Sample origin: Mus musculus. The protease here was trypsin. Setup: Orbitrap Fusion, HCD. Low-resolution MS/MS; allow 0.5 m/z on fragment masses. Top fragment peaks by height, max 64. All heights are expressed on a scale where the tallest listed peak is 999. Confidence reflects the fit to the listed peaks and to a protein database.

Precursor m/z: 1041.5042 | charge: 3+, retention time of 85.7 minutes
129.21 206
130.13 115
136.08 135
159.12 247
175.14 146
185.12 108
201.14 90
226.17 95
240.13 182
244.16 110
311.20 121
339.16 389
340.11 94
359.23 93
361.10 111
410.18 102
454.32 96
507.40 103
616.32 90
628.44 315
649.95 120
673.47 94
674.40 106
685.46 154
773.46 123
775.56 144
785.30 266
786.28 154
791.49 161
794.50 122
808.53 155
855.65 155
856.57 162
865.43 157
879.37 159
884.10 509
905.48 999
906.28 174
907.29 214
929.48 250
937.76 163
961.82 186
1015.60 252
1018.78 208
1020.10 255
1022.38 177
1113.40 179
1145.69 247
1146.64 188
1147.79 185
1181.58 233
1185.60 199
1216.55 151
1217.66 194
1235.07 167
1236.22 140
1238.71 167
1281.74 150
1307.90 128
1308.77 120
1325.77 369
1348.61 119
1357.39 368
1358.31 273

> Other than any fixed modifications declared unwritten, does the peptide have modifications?
Yes, the peptide has cyclisation to pyroglutamate on the N-terminus and oxidation on M6.

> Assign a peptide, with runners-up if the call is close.
1. [Gln->pyro-Glu]-QQVAPM[Oxidation]DDETGKELVLALYDYQEKSPR (0.99)

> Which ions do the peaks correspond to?
ion	m/z
imm(Y)	136.08
y1	175.14
b2	240.13
y4 2+	244.16
a3	311.20
b3	339.16
y3	359.23
b4	410.18
y7 2+	454.32
b5 or b9 2+	507.40
y5	616.32
y11 2+	685.46
y13 2+	791.49
b8	884.10
y23 3+	905.48
y7	907.29
y8	1022.38
y9	1185.60
y21 2+	1235.07
y23 2+	1357.39

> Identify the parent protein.
Spectrin alpha chain, non-erythrocytic 1 (Sptan1, P16546), residues 958 to 984.

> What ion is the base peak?
The ion y23 3+ gives the peak at m/z 905.48; it corresponds to the last 23 residues (PMDDETGKELVLALYDYQEKSPR), charge 3+.

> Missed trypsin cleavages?
Yes; the enzyme missed 2, after K12 and K24.